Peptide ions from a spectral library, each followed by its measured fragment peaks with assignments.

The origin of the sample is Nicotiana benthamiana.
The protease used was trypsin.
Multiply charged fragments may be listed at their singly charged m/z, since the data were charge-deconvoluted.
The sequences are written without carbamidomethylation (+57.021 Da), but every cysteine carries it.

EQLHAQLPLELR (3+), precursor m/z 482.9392
{101.071, 10} [immonium Q]
{102.055, 7} [a(1)]
{110.071, 10} [immonium H]
{120.081, 25}
{128.107, 6}
{129.102, 19}
{130.086, 6}
{136.076, 22}
{144.081, 7}
{147.113, 16}
{158.092, 6} [y(1)-NH3]
{159.092, 6}
{171.112, 6}
{173.128, 20}
{175.119, 16} [y(1)]
{182.081, 5}
{183.149, 19} [int LP-CO]
{185.128, 6}
{186.087, 6}
{200.139, 6}
{201.123, 8}
{211.144, 11} [int LP]
{288.203, 15} [y(2)]
{299.171, 6}
{417.246, 11} [y(3)]
{530.329, 19} [y(4)]
{533.286, 10}
{561.278, 9} [b(5)-H2O]
{578.303, 15}
{627.382, 100} [y(5)]
{666.402, 11}
{676.376, 13}
{689.336, 38} [b(6)-H2O]
{707.345, 12} [b(6)]
{755.407, 8}
{779.490, 8}
{800.497, 9}
{802.417, 8} [b(7)-H2O]
{965.514, 64}
{1246.591, 11}
Estimated probability: 99%

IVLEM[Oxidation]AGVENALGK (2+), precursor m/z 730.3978
{120.081, 19}
{169.133, 17}
{185.165, 70} [a(2)]
{197.128, 11}
{204.134, 25} [y(2)]
{213.159, 72} [b(2)]
{215.139, 13} [int LE-CO]
{219.149, 33}
{243.134, 22} [int LE]
{247.144, 35}
{317.218, 10} [y(3)]
{326.244, 14} [b(3)]
{360.228, 8}
{390.169, 14} [int LEM[Oxidation]]
{408.208, 8}
{502.298, 11} [y(5)]
{631.341, 22} [y(6)]
{679.374, 8}
{737.329, 12}
{787.430, 57} [y(8)]
{808.366, 23}
{858.467, 51} [y(9)]
{921.478, 14}
{941.505, 18} [y(10)-CH4SO]
{971.431, 40}
{1005.502, 56} [y(10)]
{1050.521, 36}
{1070.545, 13} [y(11)-CH4SO]
{1100.472, 32}
{1116.533, 9} [y(11)-H2O]
{1134.544, 44} [y(11)]
{1149.589, 9}
{1183.630, 26} [y(12)-CH4SO]
{1211.607, 9}
{1213.557, 32}
{1229.617, 12} [y(12)-H2O]
{1246.639, 100}
{1345.699, 8}
{1395.785, 11}
{1458.802, 25}
Estimated probability: 99%

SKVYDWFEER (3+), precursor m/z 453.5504
{102.055, 13} [immonium E]
{120.081, 100} [immonium F]
{129.102, 34}
{130.065, 18}
{131.118, 6}
{136.076, 21} [immonium Y]
{143.118, 11}
{147.113, 9}
{158.092, 6} [y(1)-NH3]
{159.092, 50} [immonium W]
{171.113, 7}
{175.119, 22} [y(1)]
{187.086, 6}
{187.144, 6}
{216.134, 14} [b(2)]
{228.134, 9}
{232.112, 6}
{242.150, 14}
{263.141, 6} [int VY]
{304.162, 28} [y(2)]
{315.203, 8} [b(3)]
{341.218, 10}
{378.165, 6} [int VYD]
{397.694, 8}
{415.193, 11} [y(3)-H2O]
{433.203, 79} [y(3)]
{444.256, 6}
{478.268, 6} [b(4)]
{574.318, 6}
{580.272, 69} [y(4)]
{593.293, 20} [b(5)]
{664.430, 11}
{703.364, 6}
{720.405, 6}
{751.378, 13} [a(6)]
{766.350, 6} [y(5)]
{779.373, 13} [b(6)]
{905.485, 22}
{1143.534, 10}
{1313.638, 8}
Estimated probability: 99%